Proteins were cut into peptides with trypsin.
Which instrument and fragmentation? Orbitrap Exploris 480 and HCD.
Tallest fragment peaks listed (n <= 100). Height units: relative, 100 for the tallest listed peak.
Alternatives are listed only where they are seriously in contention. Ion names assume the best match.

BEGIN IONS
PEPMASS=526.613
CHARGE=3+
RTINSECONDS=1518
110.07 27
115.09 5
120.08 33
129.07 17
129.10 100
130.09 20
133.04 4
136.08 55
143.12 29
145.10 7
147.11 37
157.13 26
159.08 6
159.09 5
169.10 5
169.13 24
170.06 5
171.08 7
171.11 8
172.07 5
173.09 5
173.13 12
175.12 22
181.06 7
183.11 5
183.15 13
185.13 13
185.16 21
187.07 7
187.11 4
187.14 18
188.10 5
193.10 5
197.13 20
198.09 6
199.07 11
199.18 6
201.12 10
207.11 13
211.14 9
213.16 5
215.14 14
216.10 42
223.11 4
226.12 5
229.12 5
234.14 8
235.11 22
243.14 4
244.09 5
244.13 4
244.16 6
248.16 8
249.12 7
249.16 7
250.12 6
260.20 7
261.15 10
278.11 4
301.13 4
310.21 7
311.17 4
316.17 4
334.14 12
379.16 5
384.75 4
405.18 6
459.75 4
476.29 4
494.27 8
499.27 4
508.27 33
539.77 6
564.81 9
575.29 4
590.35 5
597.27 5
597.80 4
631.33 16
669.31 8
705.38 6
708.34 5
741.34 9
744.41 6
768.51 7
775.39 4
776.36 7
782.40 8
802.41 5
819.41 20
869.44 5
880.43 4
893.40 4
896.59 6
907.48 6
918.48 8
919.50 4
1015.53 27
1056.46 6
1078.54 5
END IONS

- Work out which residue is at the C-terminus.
  Lysine [K].

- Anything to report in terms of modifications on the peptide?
  No, there is none to report.

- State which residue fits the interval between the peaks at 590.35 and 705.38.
  The difference is 115.03, which corresponds to aspartate (D), residue mass 115.03.

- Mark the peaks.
  129.10 = y1-H2O, 130.09 = y1-NH3, 136.08 = imm Y, 147.11 = y1, 188.10 = a2, 198.09 = b2-H2O, 199.07 = b2-NH3, 216.10 = b2, 234.14 = y2, 310.21 = internal LPV, 311.17 = internal PVN, 379.16 = b3, 459.75 = y8²⁺, 499.27 = y9-H2O²⁺, 508.27 = y9²⁺, 564.81 = y10²⁺, 590.35 = y5, 705.38 = y6, 819.41 = y7, 918.48 = y8, 1015.53 = y9

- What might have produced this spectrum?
  TNYALPVNDKDISK
Confidence in the match: confident

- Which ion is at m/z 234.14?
  At m/z 234.14 the ion is y2, which denotes the last 2 residues (SK), charge 1+.

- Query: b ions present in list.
  b2 and b3.

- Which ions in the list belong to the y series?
  y1, y2, y5, y6, y7, y8, y9 and y10.

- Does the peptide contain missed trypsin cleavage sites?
  1 altogether: after K10.